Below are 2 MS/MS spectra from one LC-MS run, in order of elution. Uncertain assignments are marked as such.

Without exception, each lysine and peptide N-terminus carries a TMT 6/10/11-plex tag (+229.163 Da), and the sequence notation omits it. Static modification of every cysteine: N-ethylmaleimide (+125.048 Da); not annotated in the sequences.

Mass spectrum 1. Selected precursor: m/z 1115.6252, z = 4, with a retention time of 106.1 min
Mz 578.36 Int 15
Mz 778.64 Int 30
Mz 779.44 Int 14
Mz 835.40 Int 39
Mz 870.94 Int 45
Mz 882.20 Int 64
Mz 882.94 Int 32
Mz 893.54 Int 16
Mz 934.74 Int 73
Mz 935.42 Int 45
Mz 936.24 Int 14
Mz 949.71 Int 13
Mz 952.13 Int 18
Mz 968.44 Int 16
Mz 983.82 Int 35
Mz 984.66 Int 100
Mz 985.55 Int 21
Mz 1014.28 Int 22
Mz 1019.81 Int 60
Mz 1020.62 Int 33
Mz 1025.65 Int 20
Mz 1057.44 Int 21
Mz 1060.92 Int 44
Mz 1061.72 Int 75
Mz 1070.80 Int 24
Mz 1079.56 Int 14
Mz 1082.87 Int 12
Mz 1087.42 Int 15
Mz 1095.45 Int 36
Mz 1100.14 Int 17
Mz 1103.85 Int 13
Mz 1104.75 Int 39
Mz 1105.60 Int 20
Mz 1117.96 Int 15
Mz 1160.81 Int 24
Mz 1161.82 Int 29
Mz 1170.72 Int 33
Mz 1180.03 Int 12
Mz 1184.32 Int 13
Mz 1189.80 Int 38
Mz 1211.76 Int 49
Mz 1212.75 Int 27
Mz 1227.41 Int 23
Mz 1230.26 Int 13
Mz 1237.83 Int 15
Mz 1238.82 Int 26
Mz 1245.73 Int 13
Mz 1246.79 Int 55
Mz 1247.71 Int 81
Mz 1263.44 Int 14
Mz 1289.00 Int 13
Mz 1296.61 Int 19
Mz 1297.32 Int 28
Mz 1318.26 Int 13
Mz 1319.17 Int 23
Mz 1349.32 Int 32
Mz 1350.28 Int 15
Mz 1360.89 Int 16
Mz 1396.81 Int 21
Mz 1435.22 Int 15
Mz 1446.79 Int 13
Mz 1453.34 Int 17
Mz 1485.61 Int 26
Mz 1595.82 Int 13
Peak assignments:
y3 +AMK: 578.36
y6 +ISD: 893.54
y12^2+: 882.20
y18^2+: 1160.81
y20^2+ +AT: 1246.79
y21^2+ +V: 1296.61
b11^2+: 835.40
b12^2+ +A: 870.94
b13^2+ +Q: 935.42
b14^2+ +V: 984.66
b16^2+ +AT: 1070.80
b18^2+ +IS: 1170.72
b20^2+ +AN: 1263.44
b22^2+ +GD: 1349.32
b24^3+ +KD: 1057.44
b28^3+: 1189.80
y20-18^2+: 1237.83
b18-18^2+: 1161.82
Peptide candidates: {"Q[Deamidated]SKPVTTPEEIAQVATISANGDKDIGNIISDAMK": "30%", "QSKPVTTPEEIAQVATISAN[Deamidated]GDKDIGNIISDAMK": "25%", "QSKPVTTPEEIAQVATISANGDKDIGNIISDAMK via the M+1 peak": "25%"}

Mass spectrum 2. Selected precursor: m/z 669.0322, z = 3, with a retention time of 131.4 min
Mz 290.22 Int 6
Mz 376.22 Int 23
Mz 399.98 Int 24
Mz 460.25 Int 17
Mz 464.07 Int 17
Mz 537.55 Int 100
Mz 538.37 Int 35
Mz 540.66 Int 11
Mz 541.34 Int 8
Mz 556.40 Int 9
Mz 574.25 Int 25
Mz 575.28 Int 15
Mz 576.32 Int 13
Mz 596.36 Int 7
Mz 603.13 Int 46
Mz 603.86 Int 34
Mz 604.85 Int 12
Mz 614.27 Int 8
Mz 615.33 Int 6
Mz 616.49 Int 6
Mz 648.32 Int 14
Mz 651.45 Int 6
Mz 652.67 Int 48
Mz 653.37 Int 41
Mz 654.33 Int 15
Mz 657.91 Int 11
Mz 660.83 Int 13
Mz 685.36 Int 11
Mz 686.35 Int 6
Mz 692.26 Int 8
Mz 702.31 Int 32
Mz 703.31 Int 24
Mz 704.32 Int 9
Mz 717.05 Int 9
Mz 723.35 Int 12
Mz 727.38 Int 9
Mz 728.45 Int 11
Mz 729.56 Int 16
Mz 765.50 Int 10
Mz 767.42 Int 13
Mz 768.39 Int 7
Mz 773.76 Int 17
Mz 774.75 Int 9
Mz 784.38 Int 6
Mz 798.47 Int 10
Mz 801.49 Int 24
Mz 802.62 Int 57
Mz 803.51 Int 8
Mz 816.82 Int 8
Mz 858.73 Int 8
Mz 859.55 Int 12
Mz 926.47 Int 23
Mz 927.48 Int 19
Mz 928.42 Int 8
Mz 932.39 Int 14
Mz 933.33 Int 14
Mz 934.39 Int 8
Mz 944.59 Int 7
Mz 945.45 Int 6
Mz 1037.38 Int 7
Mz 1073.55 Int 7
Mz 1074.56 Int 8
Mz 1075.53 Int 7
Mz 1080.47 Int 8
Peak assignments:
y2 +S[Formyl]R: 290.22
y4 +GL: 460.25
y5 +N: 574.25
y6 +Q: 702.31
y7 +V: 801.49
y8 +M: 932.39
b4: 614.27
b5 +L: 727.38
b6 +A: 798.47
b7 +Q: 926.47
b8 +F: 1073.55
b8^2+: 537.55
b9^2+ +M: 603.13
b10^2+ +V: 652.67
b14^2+: 858.73
y7-17: 784.38
b4-18: 596.36
Peptide candidates: {"IVGDLAQFMVQNGLS[Formyl]R": "85%"}
Molecular formula: C85[13C]4H146N23[15N]O26S; Theoretical neutral mass: 2004.0665 Da; Precursor mass error: +4.1 ppm; Share of listed intensity explained: 38%; Bond coverage: 10 of 15; Order not shown by the fragments: I1-D4, G13-L14, S15-R16

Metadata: Sample: Mus musculus. The peptides result from digestion with trypsin. For these measurements the instrument was LTQ Orbitrap Velos and fragmentation was done by CID. Expect fragment mass errors of up to 0.5 m/z.